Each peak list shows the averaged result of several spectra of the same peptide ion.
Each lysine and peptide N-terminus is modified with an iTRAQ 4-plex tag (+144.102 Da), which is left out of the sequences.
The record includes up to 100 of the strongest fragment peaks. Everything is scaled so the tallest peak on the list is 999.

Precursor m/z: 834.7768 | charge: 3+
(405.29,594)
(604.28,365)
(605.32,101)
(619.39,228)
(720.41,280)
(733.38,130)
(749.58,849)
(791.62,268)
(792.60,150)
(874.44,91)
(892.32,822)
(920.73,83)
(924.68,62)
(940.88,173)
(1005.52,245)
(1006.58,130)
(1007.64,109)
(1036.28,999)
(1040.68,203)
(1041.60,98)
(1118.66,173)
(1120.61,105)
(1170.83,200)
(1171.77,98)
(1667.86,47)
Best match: TADGDEGGKHQLITATVN[+0.9840]GGK
Chance of being right: 99%
Competing matches: none in contention
Molecular formula: C97[13C]9H176N29[15N]3O37; Calculated mass: 2501.3087 Da; Share of listed intensity explained: 85%; Backbone bonds with an ion: 9 of 20
Explained peaks: y3 = 405.29, y5 = 619.39, y6 = 720.41, y7 = 791.62, y9 = 1005.52, y10 = 1118.66, y18^2 = 1036.28, b5 = 604.28, b6 = 733.38, b12^2 = 749.58, y8-H2O = 874.44, b18-H2O^2 = 1040.68, b15^2 or y8 = 892.32, b5 M+1 = 605.32, y7 M+1 = 792.60, y9 M+1 = 1006.58

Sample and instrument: The sample is from Arabidopsis thaliana. How were the ions fragmented? By CID. Fragment m/z values are accurate only to about 0.5.